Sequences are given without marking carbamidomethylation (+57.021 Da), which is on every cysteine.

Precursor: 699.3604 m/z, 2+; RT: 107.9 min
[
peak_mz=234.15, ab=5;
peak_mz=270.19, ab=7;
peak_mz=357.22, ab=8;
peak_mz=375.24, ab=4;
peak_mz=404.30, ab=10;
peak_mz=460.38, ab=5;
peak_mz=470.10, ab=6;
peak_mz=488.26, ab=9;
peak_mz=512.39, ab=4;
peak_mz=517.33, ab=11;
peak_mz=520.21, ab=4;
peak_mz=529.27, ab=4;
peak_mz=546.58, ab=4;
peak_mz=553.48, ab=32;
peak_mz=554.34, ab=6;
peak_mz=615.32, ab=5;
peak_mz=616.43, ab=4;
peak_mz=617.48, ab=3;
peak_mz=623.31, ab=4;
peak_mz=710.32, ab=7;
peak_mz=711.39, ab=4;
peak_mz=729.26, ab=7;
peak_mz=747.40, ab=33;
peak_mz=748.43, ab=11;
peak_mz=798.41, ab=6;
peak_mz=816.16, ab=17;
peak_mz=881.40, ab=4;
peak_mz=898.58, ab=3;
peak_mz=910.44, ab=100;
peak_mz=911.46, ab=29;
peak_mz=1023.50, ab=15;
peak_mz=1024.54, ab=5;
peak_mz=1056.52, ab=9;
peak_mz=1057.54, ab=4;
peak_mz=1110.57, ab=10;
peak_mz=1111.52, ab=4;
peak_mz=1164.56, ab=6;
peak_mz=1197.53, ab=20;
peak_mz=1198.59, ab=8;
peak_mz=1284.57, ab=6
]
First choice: ISSSLYDDIGISK [99%]
Modifications: none
Chemical formula: C61H100N14O23
Mass error: -1.7 ppm
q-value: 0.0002
From protein: Two-component system sensor histidine kinase/response regulator, hybrid ('one-component system') (afsQ, Q6MHL4)
Protein positions: 171-183
Species: Bdellovibrio bacteriovorus
Observed mass: 1396.706 Da
What each peak is: 234.15 (y2), 270.19 (b3-H2O), 357.22 (b4-H2O), 375.24 (b4), 404.30 (y4), 460.38 (a5), 488.26 (b5), 512.39 (y9²⁺), 517.33 (y5), 615.32 (y6-NH3), 623.31 (a6), 747.40 (y7), 748.43 (y7 M+1), 881.40 (b8), 910.44 (y8), 911.46 (y8 M+1), 1023.50 (y9), 1024.54 (y9 M+1), 1110.57 (y10), 1111.52 (y10 M+1), 1164.56 (b11), 1197.53 (y11), 1198.59 (y11 M+1), 1284.57 (y12)

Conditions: Sample conditions: organism: Bdellovibrio bacteriovorus; material: cells; extract: sucrose gradient top fraction (soluble cytosolic proteins); method: LTQ Orbitrap Velos, CID, 120 min stepped gradient. Proteins were proteolysed with trypsin. The spectra were recorded with CID fragmentation. Fragment tolerance: 0.5 m/z.